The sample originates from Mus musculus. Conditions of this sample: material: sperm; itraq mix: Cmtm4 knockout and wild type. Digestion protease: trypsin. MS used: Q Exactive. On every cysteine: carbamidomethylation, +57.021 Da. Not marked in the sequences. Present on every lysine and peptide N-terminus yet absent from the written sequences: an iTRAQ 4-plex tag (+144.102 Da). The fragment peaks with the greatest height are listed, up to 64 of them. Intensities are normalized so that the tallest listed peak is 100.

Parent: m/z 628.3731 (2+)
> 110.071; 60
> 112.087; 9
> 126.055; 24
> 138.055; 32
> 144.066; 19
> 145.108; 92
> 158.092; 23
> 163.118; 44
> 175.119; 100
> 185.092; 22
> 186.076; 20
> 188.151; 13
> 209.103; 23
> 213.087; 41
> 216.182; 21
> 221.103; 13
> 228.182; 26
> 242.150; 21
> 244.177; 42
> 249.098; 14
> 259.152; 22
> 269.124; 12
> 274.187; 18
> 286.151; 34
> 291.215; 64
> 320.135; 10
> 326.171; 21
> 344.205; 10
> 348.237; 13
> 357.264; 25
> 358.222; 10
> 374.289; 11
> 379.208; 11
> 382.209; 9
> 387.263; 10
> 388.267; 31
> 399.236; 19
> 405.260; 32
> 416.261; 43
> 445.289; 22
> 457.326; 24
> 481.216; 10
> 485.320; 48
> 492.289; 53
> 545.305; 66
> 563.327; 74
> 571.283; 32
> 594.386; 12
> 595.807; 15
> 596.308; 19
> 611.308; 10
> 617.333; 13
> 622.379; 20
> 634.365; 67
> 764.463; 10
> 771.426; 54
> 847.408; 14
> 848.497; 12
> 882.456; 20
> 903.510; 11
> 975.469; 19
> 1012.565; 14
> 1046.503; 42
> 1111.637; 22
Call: VLQHAASNK
Estimated confidence: near certain
Modifications: only the fixed ones | Calculated monoisotopic mass: 1254.7288 Da | Mass error: +2.3 ppm | Share of listed intensity explained: 43% | Bond coverage: 8 of 8 | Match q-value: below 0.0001
Marked peaks: y1 (291.215), y2 (405.260), y3 (492.289), y4 (563.327), y5 (634.365), y6 (771.426), y8 (1012.565), b1 (244.177), b2 (357.264), b3 (485.320), b4 (622.379), y1-NH3 (274.187), y5-NH3 (617.333), y7-NH3 (882.456), a1 (216.182), a3 (457.326), a4 (594.386), int. LQH (379.208), Imm-H (110.071), whole tag (145.108)